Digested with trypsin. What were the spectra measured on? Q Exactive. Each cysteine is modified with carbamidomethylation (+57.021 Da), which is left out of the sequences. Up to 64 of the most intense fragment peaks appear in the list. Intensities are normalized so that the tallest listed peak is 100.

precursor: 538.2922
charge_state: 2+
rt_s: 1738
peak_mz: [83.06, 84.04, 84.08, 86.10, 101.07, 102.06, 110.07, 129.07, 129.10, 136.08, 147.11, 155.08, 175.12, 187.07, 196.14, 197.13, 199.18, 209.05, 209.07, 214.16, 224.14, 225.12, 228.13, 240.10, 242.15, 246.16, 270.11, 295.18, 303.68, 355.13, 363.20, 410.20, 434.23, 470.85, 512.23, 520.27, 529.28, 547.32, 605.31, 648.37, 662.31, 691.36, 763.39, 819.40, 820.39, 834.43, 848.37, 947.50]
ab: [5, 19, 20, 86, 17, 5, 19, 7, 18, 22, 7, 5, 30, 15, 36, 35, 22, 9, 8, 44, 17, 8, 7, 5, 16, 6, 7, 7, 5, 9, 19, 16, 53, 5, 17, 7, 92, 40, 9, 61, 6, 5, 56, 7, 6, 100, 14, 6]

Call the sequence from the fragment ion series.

Given a precursor m/z of 538.2922 and a charge of 2+, the neutral mass equals 1074.570 Da.

Reading the y ions from the C-terminus, with water plus a proton (19.018) as the start:
y1 175.12: +156.10 = R
y3 363.20: +188.08 = maybe G + M, or S + T; order not shown
y4 434.23: +71.03 = A
y5 547.32: +113.09 = L/I
y6 648.37: +101.05 = T
y7 763.39: +115.02 = D
y8 834.43: +71.04 = A
MH+ exceeds the last y ion by 241.15, corresponding to maybe L/I + Q; order not shown

Reading, N- to C-terminus: [241.15 Da]ADTLA[188.08 Da]R (unresolved stretches are given as masses). I and L are not distinguished.

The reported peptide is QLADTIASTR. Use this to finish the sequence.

241.15 = QL (calculated 241.143)
188.08 = ST (calculated 188.080)
Calculated mass 1074.567 Da; observed 1074.570 Da.

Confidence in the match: 99%
Interpreted peaks:
| m/z | ion |
|---|---|
| 84.04 | imm(Q-NH3) |
| 86.10 | imm(L/I) |
| 101.07 | a1 |
| 175.12 | y1 |
| 187.07 | int. AD |
| 214.16 | a2 |
| 224.14 | b2-H2O |
| 225.12 | b2-NH3 |
| 242.15 | b2 |
| 295.18 | b3-H2O |
| 363.20 | y3 |
| 410.20 | b4-H2O |
| 434.23 | y4 |
| 512.23 | b5-NH3 |
| 529.28 | precursor-H2O^2 |
| 547.32 | y5 |
| 648.37 | y6 |
| 763.39 | y7 |
| 834.43 | y8 |